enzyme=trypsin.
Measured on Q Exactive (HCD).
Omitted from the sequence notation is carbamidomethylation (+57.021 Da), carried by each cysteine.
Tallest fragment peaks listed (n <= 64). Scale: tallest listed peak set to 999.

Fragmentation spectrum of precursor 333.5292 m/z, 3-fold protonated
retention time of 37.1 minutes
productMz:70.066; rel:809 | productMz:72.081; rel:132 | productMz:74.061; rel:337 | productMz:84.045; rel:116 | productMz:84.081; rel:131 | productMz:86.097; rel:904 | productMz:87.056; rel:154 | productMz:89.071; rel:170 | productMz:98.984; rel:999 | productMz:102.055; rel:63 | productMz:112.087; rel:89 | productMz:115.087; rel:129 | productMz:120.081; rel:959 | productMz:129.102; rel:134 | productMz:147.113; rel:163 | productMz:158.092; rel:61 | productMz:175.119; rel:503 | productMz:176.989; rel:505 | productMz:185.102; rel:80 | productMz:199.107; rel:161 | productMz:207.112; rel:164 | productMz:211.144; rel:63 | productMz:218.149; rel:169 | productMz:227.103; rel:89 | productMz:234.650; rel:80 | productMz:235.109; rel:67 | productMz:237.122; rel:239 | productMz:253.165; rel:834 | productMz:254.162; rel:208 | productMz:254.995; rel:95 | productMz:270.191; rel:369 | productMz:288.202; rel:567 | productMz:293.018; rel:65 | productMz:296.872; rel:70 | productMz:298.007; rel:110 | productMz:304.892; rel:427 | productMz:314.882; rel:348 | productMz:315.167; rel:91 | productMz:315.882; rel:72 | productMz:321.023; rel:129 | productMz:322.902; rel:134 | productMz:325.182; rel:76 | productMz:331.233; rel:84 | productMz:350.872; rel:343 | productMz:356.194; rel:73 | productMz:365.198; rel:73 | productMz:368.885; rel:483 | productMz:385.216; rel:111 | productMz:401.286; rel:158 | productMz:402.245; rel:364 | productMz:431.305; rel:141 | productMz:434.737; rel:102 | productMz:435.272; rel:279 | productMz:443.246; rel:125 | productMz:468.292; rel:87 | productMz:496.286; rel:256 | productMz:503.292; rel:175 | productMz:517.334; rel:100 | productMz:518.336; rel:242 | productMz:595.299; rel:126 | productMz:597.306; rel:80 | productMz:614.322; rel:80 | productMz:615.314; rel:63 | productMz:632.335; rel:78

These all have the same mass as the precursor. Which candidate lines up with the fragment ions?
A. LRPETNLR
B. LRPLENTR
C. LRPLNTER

Choose A, LRPETNLR. Count the b and y ions that match: 10 for A, 5 for B and 5 for C.

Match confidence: 0.99
Peak labels: 70.066 -> imm P; 74.061 -> imm T; 84.045 -> imm E-H2O; 86.097 -> imm L/I; 87.056 -> imm N; 102.055 -> imm E; 112.087 -> imm R-NH3; 158.092 -> y(1)-NH3+; 175.119 -> y(1)+; 253.165 -> b(2)-NH3+; 270.191 -> b(2)+; 288.202 -> y(2)+; 356.194 -> b(6)++; 365.198 -> y(6)++; 385.216 -> y(3)-NH3+; 402.245 -> y(3)+; 434.737 -> y(7)-NH3++; 443.246 -> y(7)++; 468.292 -> a(4)+; 496.286 -> b(4)+; 503.292 -> y(4)+; 614.322 -> y(5)-H2O+; 615.314 -> y(5)-NH3+; 632.335 -> y(5)+